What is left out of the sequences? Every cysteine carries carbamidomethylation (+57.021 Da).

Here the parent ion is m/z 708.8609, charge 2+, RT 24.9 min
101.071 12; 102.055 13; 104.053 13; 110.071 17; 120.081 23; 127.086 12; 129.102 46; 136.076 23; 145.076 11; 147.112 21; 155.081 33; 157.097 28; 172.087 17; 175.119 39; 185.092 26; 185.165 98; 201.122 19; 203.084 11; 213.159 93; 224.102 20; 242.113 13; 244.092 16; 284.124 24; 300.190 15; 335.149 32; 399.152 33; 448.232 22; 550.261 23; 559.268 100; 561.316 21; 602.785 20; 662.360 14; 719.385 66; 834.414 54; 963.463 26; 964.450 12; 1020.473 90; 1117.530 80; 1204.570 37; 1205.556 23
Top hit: VLSPGEDGTLICR [confident]
PTMs: only the fixed ones
Theoretical neutral mass: 1415.7079 Da
Matched intensity: 81%
Taxon: Homo sapiens
Measured neutral mass: 1415.707 Da
Stretches of unproven order: V1-L2
Fragment annotation: 175.119 [y1], 335.149 [y2], 448.232 [y3], 561.316 [y4], 662.360 [y5], 719.385 [y6], 834.414 [y7], 963.463 [y8], 1020.473 [y9], 1117.530 [y10], 559.268 [y10++], 1204.570 [y11], 602.785 [y11++], 213.159 [b2], 300.190 [b3], 550.261 [y10-H2O++], 185.165 [a2], 127.086 [internal PG-CO], 155.081 [internal PG], 157.097 [internal SP-CO], 185.092 [internal SP], 201.122 [internal LS], 224.102 [internal SPG-H2O], 242.113 [internal SPG], 284.124 [internal PGE], 399.152 [internal PGED], 102.055 [Imm-E]

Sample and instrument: Source organism: Homo sapiens. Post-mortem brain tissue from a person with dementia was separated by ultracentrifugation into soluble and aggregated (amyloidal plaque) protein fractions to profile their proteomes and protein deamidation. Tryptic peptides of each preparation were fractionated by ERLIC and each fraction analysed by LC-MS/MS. Conditions of this sample: run type: fraction series; material: post-mortem brain tissue; clinical group: dementia; fraction: ERLIC fraction 06. Fragmentation type: HCD.